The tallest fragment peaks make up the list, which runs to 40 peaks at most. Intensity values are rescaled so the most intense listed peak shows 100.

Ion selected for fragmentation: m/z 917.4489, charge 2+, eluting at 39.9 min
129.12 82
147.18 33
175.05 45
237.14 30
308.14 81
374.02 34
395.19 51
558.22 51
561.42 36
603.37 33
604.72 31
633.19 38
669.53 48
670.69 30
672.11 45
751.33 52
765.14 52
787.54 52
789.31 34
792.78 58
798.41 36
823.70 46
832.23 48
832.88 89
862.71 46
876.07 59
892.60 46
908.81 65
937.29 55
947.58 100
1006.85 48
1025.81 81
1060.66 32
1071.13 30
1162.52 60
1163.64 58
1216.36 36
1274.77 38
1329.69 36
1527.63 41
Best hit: AVHSYNPKDFDWNLK
Probability correct: 0.99
Modifications: none | Molecular formula: C85H120N22O24 | Calculated monoisotopic mass: 1832.8846 Da | Matched intensity: 30% | Cleavages seen: 7 of 14 | Protein's organism: Xenopus laevis | Residues the ladder does not order: A1-V2, P7-K8, D9-L14
Fragment assignments: 129.12: y1-H2O; 147.18: y1; 308.14: b3; 395.19: b4; 558.22: b5; 672.11: b6; 751.33: b7-H2O; 832.88: y13(2+); 937.29: y7; 1162.52: y9

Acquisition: The biological material was derived from Xenopus laevis. Sample details: material: egg extract; extract: biotinylated H3.3 N-terminal tail peptide pull-down, streptavidin beads. The sample was digested using trypsin. Peptides were fragmented with HCD and the spectra were recorded on Orbitrap Fusion. Fragment m/z values are accurate only to about 0.5.